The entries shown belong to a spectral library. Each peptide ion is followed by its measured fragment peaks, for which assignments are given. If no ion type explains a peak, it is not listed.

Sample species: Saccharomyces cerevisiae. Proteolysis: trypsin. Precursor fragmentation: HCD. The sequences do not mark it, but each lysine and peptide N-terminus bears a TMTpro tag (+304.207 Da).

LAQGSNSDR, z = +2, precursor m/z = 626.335
• 112.087 : 466 R-NH3 immonium
• 158.092 : 944 y1-NH3+
• 175.119 : 10000 y1+
• 273.120 : 820 y2-NH3+
• 290.146 : 454 y2+
• 305.215 : 1548 whole tag
• 359.168 : 195 y3-H2O+
• 360.152 : 474 y3-NH3+
• 377.177 : 309 y3+
• 387.163 : 269 internal QGSN
• 390.304 : 1665 a1+
• 418.299 : 3554 b1+
• 474.195 : 850 y4-NH3+
• 489.336 : 2143 b2+
• 491.221 : 460 y4+
• 561.227 : 333 y5-NH3+
• 589.400 : 368 a3+
• 617.330 : 1324 p-H2O++
• 617.394 : 2378 b3+
• 617.821 : 1152 p-NH3++
• 618.248 : 470 y6-NH3+
• 635.275 : 1516 y6+
• 674.416 : 1133 b4+
• 733.451 : 223 a5+
• 743.435 : 407 b5-H2O+
• 746.306 : 688 y7-NH3+
• 761.447 : 1066 b5+
• 763.333 : 1205 y7+
• 817.345 : 571 y8-NH3+
• 834.370 : 5057 y8+
• 875.489 : 1133 b6+
• 962.523 : 488 b7+
• 1060.516 : 671 b8-NH3+
• 1077.541 : 2712 b8+
P(correct): 0.99

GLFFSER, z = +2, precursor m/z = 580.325
• 112.087 : 542 R-NH3 immonium
• 120.081 : 3367 F immonium
• 157.108 : 432 y1-H2O+
• 158.092 : 1134 y1-NH3+
• 175.119 : 10000 y1+
• 287.135 : 1034 y2-NH3+
• 304.161 : 737 y2+
• 305.214 : 1751 whole tag
• 362.236 : 1350 b1+
• 374.167 : 1559 y3-NH3+
• 391.193 : 859 y3+
• 447.325 : 925 a2+
• 475.320 : 3615 b2+
• 521.235 : 1260 y4-NH3+
• 538.261 : 833 y4+
• 571.320 : 976 p-H2O++
• 594.393 : 1214 a3+
• 622.389 : 7295 b3+
• 668.304 : 753 y5-NH3+
• 685.330 : 1082 y5+
• 741.462 : 1334 a4+
• 769.456 : 3309 b4+
• 798.414 : 584 y6+
• 828.494 : 537 a5+
• 838.477 : 958 b5-H2O+
• 856.488 : 1628 b5+
• 957.533 : 571 a6+
• 967.521 : 375 b6-H2O+
• 985.528 : 1118 b6+
P(correct): 0.99

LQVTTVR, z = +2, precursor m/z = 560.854
• 158.092 : 1132 y1-NH3+
• 175.119 : 10000 y1+
• 257.161 : 1844 y2-NH3+
• 274.188 : 1443 y2+
• 305.215 : 1438 whole tag
• 358.208 : 893 y3-NH3+
• 375.236 : 827 y3+
• 390.304 : 1207 a1+
• 418.299 : 3996 b1+
• 459.257 : 807 y4-NH3+
• 476.284 : 982 y4+
• 546.358 : 5771 b2+
• 551.850 : 1467 p-H2O++
• 575.352 : 1268 y5+
• 617.432 : 846 a3+
• 645.426 : 4099 b3+
• 686.384 : 901 y6-NH3+
• 703.410 : 3434 y6+
• 728.463 : 1224 b4-H2O+
• 746.474 : 2743 b4+
• 829.513 : 2582 b5-H2O+
• 847.521 : 3326 b5+
• 928.579 : 446 b6-H2O+
P(correct): 0.99

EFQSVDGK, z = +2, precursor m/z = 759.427
• 305.213 : 2365 whole tag
• 406.260 : 2985 a1+
• 434.255 : 6783 b1+
• 451.318 : 4022 y1+
• 508.339 : 9068 y2+
• 553.326 : 811 a2+
• 581.323 : 2828 b2+
• 623.366 : 3953 y3+
• 681.388 : 839 a3+
• 709.380 : 4372 b3+
• 722.433 : 1673 y4+
• 778.401 : 1480 b4-H2O+
• 796.412 : 4300 b4+
• 809.464 : 3911 y5+
• 867.490 : 645 a5+
• 877.469 : 1366 b5-H2O+
• 895.478 : 1961 b5+
• 920.495 : 671 y6-NH3+
• 937.521 : 1788 y6+
• 1010.505 : 10000 b6+
• 1067.525 : 897 b7+
• 1084.587 : 3461 y7+
P(correct): 0.99

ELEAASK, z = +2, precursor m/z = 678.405
• 305.214 : 5713 whole tag
• 406.262 : 1708 a1+
• 434.257 : 9684 b1+
• 451.320 : 6877 y1+
• 519.347 : 715 a2+
• 538.351 : 7128 y2+
• 547.341 : 3716 b2+
• 609.388 : 6079 y3+
• 648.389 : 1355 a3+
• 669.397 : 1938 p-H2O++
• 676.383 : 8666 b3+
• 680.425 : 5902 y4+
• 719.425 : 1058 a4+
• 747.420 : 10000 b4+
• 790.463 : 939 a5+
• 791.453 : 577 y5-H2O+
• 809.468 : 3730 y5+
• 818.456 : 8736 b5+
• 877.495 : 739 a6+
• 887.479 : 1274 b6-H2O+
• 905.488 : 4715 b6+
• 922.552 : 5875 y6+
P(correct): 0.99